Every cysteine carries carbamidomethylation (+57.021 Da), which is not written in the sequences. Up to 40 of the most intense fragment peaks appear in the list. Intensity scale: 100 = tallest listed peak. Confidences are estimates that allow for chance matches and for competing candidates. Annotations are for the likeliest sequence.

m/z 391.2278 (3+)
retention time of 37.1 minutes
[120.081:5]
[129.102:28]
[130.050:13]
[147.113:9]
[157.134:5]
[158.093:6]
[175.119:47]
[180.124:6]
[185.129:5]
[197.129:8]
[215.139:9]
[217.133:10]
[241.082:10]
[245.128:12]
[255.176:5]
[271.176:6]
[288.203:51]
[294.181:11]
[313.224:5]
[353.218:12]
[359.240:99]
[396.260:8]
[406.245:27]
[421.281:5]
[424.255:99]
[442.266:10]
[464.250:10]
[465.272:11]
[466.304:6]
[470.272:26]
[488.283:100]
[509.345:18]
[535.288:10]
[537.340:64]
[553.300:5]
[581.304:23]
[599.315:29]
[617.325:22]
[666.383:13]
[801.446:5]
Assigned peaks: 175.12 -> y1+ +R; 288.20 -> y2+ +L; 359.24 -> y3+ +A; 180.12 -> y3++; 488.28 -> y4+ +E; 617.33 -> y5+ +E; 801.45 -> y7+ +AL; 465.27 -> y8++ +K; 442.27 -> b4+; 158.09 -> y1-NH3+; 271.18 -> y2-NH3+; 470.27 -> y4-H2O+; 599.32 -> y5-H2O+; 353.22 -> b3-H2O+; 424.26 -> b4-H2O+; 537.34 -> b5-H2O+; 666.38 -> b6-H2O+; 215.14 -> a2+; 157.13 -> AL-CO internal; 185.13 -> AL internal; 313.22 -> LKA internal
Best candidate: ELKALEEALR (prob. 0.99)
Elemental formula: C51H90N14O17; Calculated monoisotopic mass: 1170.6608 Da; Intensity explained: 74%; Cleavages seen: 8 of 9; Measured neutral mass: 1170.662 Da

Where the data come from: Sample conditions: run type: standard. Precursor fragmentation: HCD. Origin: chemical peptide synthesis.